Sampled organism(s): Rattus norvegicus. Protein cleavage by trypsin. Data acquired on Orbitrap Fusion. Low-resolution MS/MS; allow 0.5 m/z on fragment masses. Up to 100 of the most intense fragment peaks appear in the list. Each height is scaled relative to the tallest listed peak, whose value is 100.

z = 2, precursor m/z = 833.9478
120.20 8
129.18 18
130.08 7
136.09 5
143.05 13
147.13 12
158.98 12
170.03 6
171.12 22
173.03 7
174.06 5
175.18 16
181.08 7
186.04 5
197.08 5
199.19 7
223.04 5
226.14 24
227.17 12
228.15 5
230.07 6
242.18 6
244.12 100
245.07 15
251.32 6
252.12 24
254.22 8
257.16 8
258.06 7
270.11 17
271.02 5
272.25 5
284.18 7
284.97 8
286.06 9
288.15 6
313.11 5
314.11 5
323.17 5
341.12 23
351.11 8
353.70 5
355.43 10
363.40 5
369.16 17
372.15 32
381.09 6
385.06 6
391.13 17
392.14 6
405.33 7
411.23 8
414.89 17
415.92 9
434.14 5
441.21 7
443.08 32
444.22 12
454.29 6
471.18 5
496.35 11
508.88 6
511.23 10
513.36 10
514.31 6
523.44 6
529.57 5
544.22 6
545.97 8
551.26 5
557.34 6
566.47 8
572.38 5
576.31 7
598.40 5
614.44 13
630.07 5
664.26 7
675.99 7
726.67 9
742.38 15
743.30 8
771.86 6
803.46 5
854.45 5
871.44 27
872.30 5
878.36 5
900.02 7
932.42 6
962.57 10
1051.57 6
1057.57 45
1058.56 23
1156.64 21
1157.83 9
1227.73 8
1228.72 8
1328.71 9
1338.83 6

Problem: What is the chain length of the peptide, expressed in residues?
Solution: Peptide length = 15 residues.

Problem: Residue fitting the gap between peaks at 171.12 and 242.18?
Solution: Observed difference: 71.06. Matching residue: alanine (A). Residue mass: 71.04.

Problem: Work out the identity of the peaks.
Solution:
175.18,y1+
288.15,y2+
513.36,y4+
614.44,y5+
742.38,y6+
871.44,y7+
1057.57,y8+
1156.64,y9+
1227.73,y10+
1328.71,y11+
171.12,b2+
242.18,b3+
511.23,b6+
496.35,y4-NH3+
854.45,y7-NH3+
143.05,a2+
158.98,imm W
743.30,y6+ isotope
872.30,y7+ isotope
1058.56,y8+ isotope
1157.83,y9+ isotope

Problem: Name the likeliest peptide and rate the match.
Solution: VAAPTAVWEQTPQIR
Match probability: 99%

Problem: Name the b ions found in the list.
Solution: b2, b3 and b6.